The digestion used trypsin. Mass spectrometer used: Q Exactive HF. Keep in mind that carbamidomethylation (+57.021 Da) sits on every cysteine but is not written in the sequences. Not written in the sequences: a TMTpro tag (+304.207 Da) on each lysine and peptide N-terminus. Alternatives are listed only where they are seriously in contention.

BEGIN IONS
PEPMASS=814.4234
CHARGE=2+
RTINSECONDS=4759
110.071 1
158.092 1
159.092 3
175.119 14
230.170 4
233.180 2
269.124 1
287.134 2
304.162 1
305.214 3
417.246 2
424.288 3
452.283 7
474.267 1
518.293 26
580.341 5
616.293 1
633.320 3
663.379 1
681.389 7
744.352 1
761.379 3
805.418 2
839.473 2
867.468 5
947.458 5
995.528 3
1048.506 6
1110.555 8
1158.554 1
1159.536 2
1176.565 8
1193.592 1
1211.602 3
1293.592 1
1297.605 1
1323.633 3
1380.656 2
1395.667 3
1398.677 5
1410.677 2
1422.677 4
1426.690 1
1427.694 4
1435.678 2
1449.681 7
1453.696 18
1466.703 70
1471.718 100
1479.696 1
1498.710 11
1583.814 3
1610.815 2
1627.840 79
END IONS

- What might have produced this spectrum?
  - FQTWQDTLER (confidence 99%)

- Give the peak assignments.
  158.092 y1-17, 159.092 imm W, 175.119 y1, 287.134 y2-17, 304.162 y2, 305.214 whole tag, 417.246 y3, 424.288 a1, 452.283 b1, 518.293 y4, 580.341 b2, 616.293 y5-17, 633.320 y5, 663.379 b3-18, 681.389 b3, 744.352 y6-17, 761.379 y6, 805.418 precursor-18(2+), 839.473 a4, 867.468 b4, 947.458 y7, 995.528 b5, 1048.506 y8, 1110.555 b6, 1158.554 y9-18, 1159.536 y9-17, 1176.565 y9, 1193.592 b7-18, 1211.602 b7, 1627.840 precursor

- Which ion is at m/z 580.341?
  It is b2 at m/z 580.341: the first 2 residues (FQ), charge 1+.

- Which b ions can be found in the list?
  b1, b2, b3, b4, b5, b6 and b7.

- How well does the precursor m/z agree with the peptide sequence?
  The theoretical m/z is 814.4236, which gives an error of -0.3 ppm.

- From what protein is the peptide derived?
  A-type voltage-gated potassium channel KCND2 (Kcnd2, Q63881), residues 52 to 61.